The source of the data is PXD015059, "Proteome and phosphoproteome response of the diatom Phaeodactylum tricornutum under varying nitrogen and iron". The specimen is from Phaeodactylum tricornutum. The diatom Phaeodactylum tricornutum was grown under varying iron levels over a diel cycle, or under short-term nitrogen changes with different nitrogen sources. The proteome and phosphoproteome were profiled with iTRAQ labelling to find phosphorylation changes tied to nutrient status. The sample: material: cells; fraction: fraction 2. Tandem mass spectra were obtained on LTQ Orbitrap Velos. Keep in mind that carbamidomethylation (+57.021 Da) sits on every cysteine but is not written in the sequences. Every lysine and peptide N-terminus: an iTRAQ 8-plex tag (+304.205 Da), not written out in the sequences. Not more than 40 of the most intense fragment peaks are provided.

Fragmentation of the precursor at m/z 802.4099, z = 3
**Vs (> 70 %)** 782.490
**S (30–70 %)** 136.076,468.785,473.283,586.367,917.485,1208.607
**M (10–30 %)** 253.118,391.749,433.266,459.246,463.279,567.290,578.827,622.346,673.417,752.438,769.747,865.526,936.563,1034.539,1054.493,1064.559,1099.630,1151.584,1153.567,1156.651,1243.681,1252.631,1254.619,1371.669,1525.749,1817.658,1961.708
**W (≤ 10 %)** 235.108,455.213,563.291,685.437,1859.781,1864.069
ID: SAPIEDFSGYAT(+79.97)PVLGQIR, probability 99%
Elemental formula: C98[13C]7H166N26[15N]O35P
Monoisotopic mass: 2404.1982 Da
Error: +4.0 ppm
Matched intensity: 81%
Backbone bonds with an ion: 11 of 18
Precursor neutral mass: 2404.208 Da
Fragment ions: 473.283 = y4 | 586.367 = y5 | 685.437 = y6 | 782.490 = y7 | 391.749 = y7++ | 1034.539 = y9 | 1254.619 = y11 | 463.279 = b2 | 673.417 = b4 | 917.485 = b6 | 1064.559 = b7 | 1151.584 = b8 | 1208.607 = b9 | 1371.669 = b10 | 865.526 = y8-H3PO4 | 433.266 = y8-H3PO4++ | 936.563 = y9-H3PO4 | 468.785 = y9-H3PO4++ | 1099.630 = y10-H3PO4 | 1156.651 = y11-H3PO4 | 578.827 = y11-H3PO4++ | 1243.681 = y12-H3PO4 | 622.346 = y12-H3PO4++ | 1525.749 = b12-H3PO4 | 769.747 = precursor-H3PO4+++ | 235.108 = internal-FS | 455.213 = internal-PIED | 136.076 = immonium Y